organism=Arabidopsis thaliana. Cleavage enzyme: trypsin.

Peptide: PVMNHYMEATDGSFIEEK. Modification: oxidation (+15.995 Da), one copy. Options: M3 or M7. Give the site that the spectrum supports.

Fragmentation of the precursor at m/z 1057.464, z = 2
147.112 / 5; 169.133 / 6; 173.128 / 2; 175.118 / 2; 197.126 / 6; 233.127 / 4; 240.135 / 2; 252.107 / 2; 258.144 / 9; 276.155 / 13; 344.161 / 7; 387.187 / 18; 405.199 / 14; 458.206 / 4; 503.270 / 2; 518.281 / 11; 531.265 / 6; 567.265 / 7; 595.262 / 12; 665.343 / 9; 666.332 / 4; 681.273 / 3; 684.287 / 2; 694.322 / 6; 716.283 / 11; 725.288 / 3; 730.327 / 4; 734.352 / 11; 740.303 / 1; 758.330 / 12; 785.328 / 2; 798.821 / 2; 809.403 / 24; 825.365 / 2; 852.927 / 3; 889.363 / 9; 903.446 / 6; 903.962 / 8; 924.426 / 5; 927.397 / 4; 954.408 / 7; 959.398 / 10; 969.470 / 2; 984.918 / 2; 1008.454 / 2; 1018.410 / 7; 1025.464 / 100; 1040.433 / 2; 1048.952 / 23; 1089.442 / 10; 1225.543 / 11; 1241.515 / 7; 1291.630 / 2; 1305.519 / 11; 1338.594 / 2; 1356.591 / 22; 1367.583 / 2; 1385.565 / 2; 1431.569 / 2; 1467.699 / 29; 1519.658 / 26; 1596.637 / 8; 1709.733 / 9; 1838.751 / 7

Looking at b(6) at 758.330, y(12) at 1356.591 and y(13) at 1519.658, the match is with M3, not with M7. Site: M3. Peptide: PVM[Oxidation]NHYMEATDGSFIEEK.

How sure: 99%
Peak labels:
m/z 1025.464: y(9)
m/z 1519.658: y(13)
m/z 809.403: y(7)
m/z 1048.952: parent-NH3^2
m/z 1356.591: y(12)
m/z 387.187: y(3)-H2O
m/z 405.199: y(3)
m/z 276.155: y(2)
m/z 758.330: b(6)
m/z 595.262: b(5)
m/z 1225.543: y(11)
m/z 518.281: y(4)
m/z 1305.519: b(11)
m/z 716.283: b(13)-H2O^2
m/z 1089.442: b(9)
m/z 959.398: y(16)^2
m/z 889.363: b(7)
m/z 665.343: y(5)
m/z 1709.733: b(15)
m/z 258.144: y(2)-H2O
m/z 1596.637: b(14)
m/z 954.408: b(8)-CH4SO
m/z 344.161: b(3)
m/z 567.265: a(5)
m/z 1018.410: b(8)
m/z 1241.515: b(11)-CH4SO
m/z 1838.751: b(16)
m/z 197.126: b(2)
m/z 694.322: b(6)-CH4SO
m/z 531.265: b(5)-CH4SO
m/z 169.133: a(2)
m/z 924.426: y(8)
m/z 147.112: y(1)
m/z 927.397: y(16)-CH4SO^2
m/z 458.206: b(4)
m/z 730.327: a(6)
m/z 725.288: b(13)^2
m/z 825.365: b(7)-CH4SO
m/z 1431.569: b(13)-H2O
m/z 1338.594: y(12)-H2O
m/z 1008.454: y(9)-NH3
m/z 798.821: b(14)^2
m/z 1385.565: b(13)-CH4SO
m/z 252.107: internal NH
m/z 740.303: b(6)-H2O